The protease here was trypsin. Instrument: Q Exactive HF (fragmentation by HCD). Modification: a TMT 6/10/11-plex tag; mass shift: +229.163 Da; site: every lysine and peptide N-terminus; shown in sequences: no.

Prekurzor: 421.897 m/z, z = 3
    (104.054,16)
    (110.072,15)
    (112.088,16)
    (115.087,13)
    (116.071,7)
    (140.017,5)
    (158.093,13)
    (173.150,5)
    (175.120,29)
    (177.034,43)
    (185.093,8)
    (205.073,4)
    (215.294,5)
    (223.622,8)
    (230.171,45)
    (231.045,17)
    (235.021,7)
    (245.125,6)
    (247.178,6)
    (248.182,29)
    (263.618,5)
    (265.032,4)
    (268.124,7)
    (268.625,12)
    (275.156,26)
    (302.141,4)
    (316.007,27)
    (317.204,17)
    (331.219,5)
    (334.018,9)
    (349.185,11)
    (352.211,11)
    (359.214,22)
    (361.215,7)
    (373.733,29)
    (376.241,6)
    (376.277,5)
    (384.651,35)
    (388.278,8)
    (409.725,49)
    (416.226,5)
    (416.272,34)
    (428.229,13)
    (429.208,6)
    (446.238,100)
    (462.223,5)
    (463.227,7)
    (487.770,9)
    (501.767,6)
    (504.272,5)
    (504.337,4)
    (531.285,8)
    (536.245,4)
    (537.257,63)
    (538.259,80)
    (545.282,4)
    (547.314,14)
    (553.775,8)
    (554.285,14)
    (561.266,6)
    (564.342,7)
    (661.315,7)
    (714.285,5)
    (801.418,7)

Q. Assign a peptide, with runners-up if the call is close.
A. SVMRDPSSR - 0.99

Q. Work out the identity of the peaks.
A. 175.12 y1 | 349.19 y3 | 446.24 y4 | 223.62 y4^2 | 561.27 y5 | 317.20 b1 | 416.27 b2 | 547.31 b3 | 352.21 b4^2 | 409.73 b5^2 | 501.77 b7^2 | 545.28 b8^2 | 158.09 y1-17 | 245.13 y2-17 | 428.23 y4-18 | 429.21 y4-17 | 801.42 b5-17 | 388.28 a2 | 104.05 immonium M | 112.09 immonium R-17 | 230.17 whole tag

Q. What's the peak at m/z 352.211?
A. Ion: b4^2. m/z: 352.211. Corresponds to the first 4 residues (SVMR), charge 2+.

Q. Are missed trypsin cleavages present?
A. No cut occurred after R4, so the count is 1.